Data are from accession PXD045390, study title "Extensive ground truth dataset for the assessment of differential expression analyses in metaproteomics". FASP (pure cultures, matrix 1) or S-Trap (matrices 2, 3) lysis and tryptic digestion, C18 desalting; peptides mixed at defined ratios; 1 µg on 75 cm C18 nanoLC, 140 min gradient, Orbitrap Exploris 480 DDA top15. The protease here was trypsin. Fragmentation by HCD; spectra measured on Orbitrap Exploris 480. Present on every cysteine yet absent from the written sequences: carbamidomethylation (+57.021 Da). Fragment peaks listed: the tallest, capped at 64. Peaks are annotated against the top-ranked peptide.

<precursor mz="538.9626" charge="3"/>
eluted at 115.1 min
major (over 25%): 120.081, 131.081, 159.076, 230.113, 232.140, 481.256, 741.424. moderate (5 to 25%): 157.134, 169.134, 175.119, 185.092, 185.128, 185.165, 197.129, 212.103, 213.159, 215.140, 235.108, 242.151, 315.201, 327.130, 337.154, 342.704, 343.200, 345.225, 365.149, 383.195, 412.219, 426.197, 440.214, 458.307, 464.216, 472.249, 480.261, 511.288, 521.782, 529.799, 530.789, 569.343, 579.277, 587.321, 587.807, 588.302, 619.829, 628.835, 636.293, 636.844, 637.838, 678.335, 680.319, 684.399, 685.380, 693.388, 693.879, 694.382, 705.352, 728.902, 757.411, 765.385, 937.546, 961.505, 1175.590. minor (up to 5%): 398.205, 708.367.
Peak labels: 175.119 [y1 +R] | 232.140 [y2 +G] | 345.225 [y3 +L] | 458.307 [y4 +L] | 684.399 [y6 +PE] | 342.704 [y6++] | 741.424 [y7 +G] | 937.546 [y9 +PV] | 587.321 [y11++ +D(na)V] | 636.844 [y12++ +V] | 693.388 [y13++ +I] | 728.902 [y14++ +A] | 757.411 [y15++ +G] | 159.076 [b2 +TG] | 230.113 [b3 +A] | 343.200 [b4 +I] | 579.277 [b6 +VD(na)] | 678.335 [b7 +V] | 569.343 [y5-H2O] | 212.103 [b3-H2O] | 131.081 [a2] | 315.201 [a4] | 157.134 [internal-AI-CO] | 169.134 [internal-VP-CO] | 185.128 [internal-AI] | 185.165 [internal-IV-CO] | 197.129 [internal-VP] | 213.159 [internal-IV] | 242.151 [internal-GAI]
Plausible peptides:
- TGAIVDVPVGPELLGR plus a sodium ion in place of a proton (+21.982 Da), site not determined	high
Observed mass: 1613.866 Da